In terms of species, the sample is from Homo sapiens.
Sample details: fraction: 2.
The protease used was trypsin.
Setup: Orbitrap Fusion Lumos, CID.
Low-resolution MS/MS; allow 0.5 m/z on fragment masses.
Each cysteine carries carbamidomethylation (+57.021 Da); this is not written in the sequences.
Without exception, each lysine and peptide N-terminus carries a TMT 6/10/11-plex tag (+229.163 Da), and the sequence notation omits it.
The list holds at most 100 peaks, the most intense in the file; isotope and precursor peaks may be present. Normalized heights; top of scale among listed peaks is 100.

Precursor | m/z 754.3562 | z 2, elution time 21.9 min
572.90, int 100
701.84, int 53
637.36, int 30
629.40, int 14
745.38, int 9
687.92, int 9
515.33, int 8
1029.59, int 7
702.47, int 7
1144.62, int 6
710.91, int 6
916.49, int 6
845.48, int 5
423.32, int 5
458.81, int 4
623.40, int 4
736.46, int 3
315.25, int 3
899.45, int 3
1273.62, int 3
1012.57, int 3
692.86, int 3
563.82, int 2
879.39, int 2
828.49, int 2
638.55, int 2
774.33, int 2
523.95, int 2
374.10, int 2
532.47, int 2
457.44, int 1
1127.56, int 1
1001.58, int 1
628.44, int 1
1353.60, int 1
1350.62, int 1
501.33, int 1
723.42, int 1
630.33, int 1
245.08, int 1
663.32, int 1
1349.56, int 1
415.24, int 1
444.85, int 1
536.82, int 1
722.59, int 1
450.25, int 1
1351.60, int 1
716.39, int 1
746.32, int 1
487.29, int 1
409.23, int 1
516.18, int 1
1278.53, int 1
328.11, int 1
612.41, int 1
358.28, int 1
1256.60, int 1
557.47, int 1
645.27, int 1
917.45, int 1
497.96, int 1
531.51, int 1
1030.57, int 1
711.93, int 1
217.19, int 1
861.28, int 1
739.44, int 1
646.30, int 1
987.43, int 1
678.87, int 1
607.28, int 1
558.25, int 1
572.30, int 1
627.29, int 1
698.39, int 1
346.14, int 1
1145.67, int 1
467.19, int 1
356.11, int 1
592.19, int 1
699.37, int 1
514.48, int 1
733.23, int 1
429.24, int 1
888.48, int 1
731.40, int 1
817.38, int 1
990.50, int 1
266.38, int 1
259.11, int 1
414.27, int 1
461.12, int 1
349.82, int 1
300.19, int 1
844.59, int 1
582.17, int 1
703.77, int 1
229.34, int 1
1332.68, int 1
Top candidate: ARGDSEALDEES
Probability: 99%
Modifications: only the fixed ones; Calculated monoisotopic mass: 1506.7001 Da; Error: -1.5 ppm; Share of listed intensity explained: 74%; Bonds covered: 7 of 11; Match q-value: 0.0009; Protein match: Hepatoma-derived growth factor-related protein 2 (HDGFL2, Q7Z4V5); Protein positions: 660-671; Observed mass: 1506.698 Da; Order taken from the database: A1-D4, S5-E6
Peak labels:
  879.39 y8
  629.40 b4
  845.48 b6 +SE
  423.32 b6^2
  916.49 b7 +A
  458.81 b7^2
  1029.59 b8 +L
  515.33 b8^2
  1144.62 b9 +D
  572.90 b9^2
  1273.62 b10 +E
  637.36 b10^2
  701.84 b11^2 +E
  899.45 b7-NH3
  1012.57 b8-NH3
  745.38 parent-H2O^2
  630.33 b4 M+1
  917.45 b7 M+1
  1030.57 b8 M+1
  1145.67 b9 M+1